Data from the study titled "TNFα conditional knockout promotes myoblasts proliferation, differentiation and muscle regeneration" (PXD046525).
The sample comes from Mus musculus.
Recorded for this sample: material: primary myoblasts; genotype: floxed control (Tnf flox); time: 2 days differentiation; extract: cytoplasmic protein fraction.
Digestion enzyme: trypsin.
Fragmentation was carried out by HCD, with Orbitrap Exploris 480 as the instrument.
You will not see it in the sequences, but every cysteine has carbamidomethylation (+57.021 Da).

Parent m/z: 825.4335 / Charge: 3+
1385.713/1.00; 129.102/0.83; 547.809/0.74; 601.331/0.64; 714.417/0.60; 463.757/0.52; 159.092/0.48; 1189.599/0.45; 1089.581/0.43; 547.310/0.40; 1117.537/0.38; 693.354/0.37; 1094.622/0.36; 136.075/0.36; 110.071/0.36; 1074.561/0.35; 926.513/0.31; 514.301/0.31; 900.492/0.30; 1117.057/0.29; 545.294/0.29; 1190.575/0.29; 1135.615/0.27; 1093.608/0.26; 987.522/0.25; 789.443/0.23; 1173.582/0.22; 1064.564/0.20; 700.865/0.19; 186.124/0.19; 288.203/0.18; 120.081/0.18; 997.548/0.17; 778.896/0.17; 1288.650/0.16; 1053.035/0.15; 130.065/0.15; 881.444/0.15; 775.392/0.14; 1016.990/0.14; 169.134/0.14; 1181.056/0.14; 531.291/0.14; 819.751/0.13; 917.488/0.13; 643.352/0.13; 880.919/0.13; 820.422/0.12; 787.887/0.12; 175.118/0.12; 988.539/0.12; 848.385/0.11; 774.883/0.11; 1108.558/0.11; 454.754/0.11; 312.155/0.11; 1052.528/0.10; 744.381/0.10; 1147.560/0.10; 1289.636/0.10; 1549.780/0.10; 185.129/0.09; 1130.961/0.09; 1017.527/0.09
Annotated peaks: 175.118: y1 | 288.203: y2 | 514.301: y4 | 601.331: y5 | 714.417: y6 | 900.492: y7 | 987.522: y8 | 1074.561: y9 | 1189.599: y10 | 1288.650: y11 | 1385.713: y12 | 693.354: y12^2 | 774.883: y13^2 | 1052.528: y18^2 | 1117.057: y19^2 | 1173.582: y20^2 | 789.443: b7 | 926.513: b8 | 463.757: b8^2 | 1089.581: b9 | 545.294: b9^2 | 643.352: b11^2 | 700.865: b12^2 | 744.381: b13^2 | 787.887: b14^2 | 880.919: b15^2 | 1108.558: y19-NH3^2 | 454.754: b8-H2O^2 | 778.896: b14-H2O^2 | 819.751: parent-NH3^3 | 312.155: int PVD | 110.071: H immonium | 120.081: F immonium | 136.075: Y immonium | 159.092: W immonium | 775.392: y13^2 13C | 1053.035: y18^2 13C
Top candidate: KIEAFLSHYPVDSSWISPELR (high)
PTMs: none | Calculated monoisotopic mass: 2473.2642 Da | Explained intensity: 63% | Order taken from the database: A4-S7, P18-E19